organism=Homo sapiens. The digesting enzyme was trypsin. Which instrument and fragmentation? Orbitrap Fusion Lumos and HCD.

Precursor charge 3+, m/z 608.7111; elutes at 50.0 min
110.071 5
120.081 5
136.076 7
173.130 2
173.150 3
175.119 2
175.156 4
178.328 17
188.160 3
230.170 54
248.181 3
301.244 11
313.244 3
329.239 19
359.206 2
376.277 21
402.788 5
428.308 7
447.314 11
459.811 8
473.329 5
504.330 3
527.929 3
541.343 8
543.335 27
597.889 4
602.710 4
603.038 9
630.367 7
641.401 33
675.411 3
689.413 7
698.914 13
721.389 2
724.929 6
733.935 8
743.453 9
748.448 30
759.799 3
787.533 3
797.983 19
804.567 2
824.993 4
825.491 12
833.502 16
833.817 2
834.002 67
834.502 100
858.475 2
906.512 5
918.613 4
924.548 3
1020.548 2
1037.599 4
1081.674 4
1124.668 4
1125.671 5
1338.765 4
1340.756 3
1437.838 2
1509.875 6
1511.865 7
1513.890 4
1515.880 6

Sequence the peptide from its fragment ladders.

The neutral mass of the precursor (m/z 608.7111, 3+) is 1823.111 Da.

y fragments, read from the C-terminus, starting with one water and one proton (19.018):
y1 376.277: +357.259 = K(+229.16)
y2 447.314: +71.037 = A
y3 804.567: +357.253 = K(+229.16)
y4 918.613: +114.046 = N
y5 1081.674: +163.061 = Y
Intact peptide (MH+) less the final y ion: 742.44 = an unresolved gap

b ladder (N-terminus first), start = proton (1.007):
b1 329.239: +328.232 = V with the terminal +229.16
b2 428.308: +99.069 = V
b3 543.335: +115.027 = D
b4 630.367: +87.032 = S
b5 743.453: +113.086 = L/I
b6 906.512: +163.059 = Y
b7 1020.548: +114.036 = N
Subtracting water and the last b ion from MH+: 785.56 = an unresolved gap

Match: (+229.16)-VVDSLYNK(+229.16)AK(+229.16), calculated mass 1823.113 Da. Telling L from I takes more than these masses.

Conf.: 0.99
Assigned peaks:
| m/z | ion |
|---|---|
| 230.170 | whole tag |
| 641.401 | y7²⁺ |
| 748.448 | y9²⁺ |
| 543.335 | b3 |
| 376.277 | y1 |
| 329.239 | b1 |
| 698.914 | y8²⁺ |
| 301.244 | a1 |
| 447.314 | y2 |
| 603.038 | precursor-NH3³⁺ |
| 743.453 | b5 |
| 541.343 | y5²⁺ |
| 459.811 | y4²⁺ |
| 428.308 | b2 |
| 689.413 | b8²⁺ |
| 630.367 | b4 |
| 136.076 | imm. Y |
| 724.929 | b9²⁺ |
| 906.512 | b6 |
| 402.788 | y3²⁺ |
| 918.613 | y4 |
| 1081.674 | y5 |
| 597.889 | y6²⁺ |
| 602.710 | precursor-H2O³⁺ |
| 1020.548 | b7 |
| 804.567 | y3 |